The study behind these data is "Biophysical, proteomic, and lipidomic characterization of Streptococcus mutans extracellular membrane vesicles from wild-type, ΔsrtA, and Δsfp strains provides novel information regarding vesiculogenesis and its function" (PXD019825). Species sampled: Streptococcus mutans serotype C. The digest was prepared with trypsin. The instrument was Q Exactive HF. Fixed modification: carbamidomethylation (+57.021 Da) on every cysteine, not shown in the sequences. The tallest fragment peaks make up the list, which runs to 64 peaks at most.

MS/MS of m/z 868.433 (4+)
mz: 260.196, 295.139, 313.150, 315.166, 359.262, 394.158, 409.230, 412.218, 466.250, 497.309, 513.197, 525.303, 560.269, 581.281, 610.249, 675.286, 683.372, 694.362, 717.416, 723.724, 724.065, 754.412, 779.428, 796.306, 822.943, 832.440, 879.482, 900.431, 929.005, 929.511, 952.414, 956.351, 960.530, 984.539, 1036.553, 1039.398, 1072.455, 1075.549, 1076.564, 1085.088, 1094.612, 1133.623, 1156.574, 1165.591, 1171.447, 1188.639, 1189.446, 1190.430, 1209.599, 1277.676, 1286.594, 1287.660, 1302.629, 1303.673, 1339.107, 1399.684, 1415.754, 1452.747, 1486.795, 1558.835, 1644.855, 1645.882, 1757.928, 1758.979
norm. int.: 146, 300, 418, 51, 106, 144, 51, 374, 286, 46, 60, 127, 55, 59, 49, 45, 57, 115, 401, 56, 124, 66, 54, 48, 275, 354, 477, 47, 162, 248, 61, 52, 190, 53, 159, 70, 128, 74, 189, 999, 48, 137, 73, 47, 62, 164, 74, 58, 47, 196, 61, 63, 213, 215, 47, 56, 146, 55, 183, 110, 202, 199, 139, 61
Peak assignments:
y(2)	260.196
internal PSQ-H2O	295.139
internal PSQ	313.150
internal SQV	315.166
y(3)	359.262
b(3)	394.158
internal NLPS	412.218
internal YSFD	513.197
internal PSQVL	525.303
b(5)-H2O	610.249
y(7)	717.416
y(21)^3	723.724
y(21)^3 isotope	724.065
y(15)^2	779.428
y(16)^2	822.943
y(8)	832.440
y(17)^2	879.482
y(18)^2	929.005
y(18)^2 isotope	929.511
b(9)-H2O	956.351
y(9)	960.530
y(19)-NH3^2	984.539
y(20)^2	1036.553
y(10)	1075.549
y(21)-NH3^2	1076.564
y(21)^2	1085.088
b(11)-H2O	1171.447
y(11)	1188.639
b(11)	1189.446
y(13)	1415.754
y(14)	1486.795
y(16)	1644.855
y(17)	1757.928
Candidate: TEYSFDSGSTNLPSQVLSAALNLDKDGVSDVIK
Certainty: 0.99
Modifications: none
Intensity explained: 70%
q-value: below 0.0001
Protein: Foldase protein PrsA (prsA, Q8CVC6)
Protein positions: 187-219
Protein's organism: Streptococcus mutans
Residues whose order the peaks leave open: T1-Y3, S4-N11, S14-Q15, L21-N22, G27-D30, I32-K33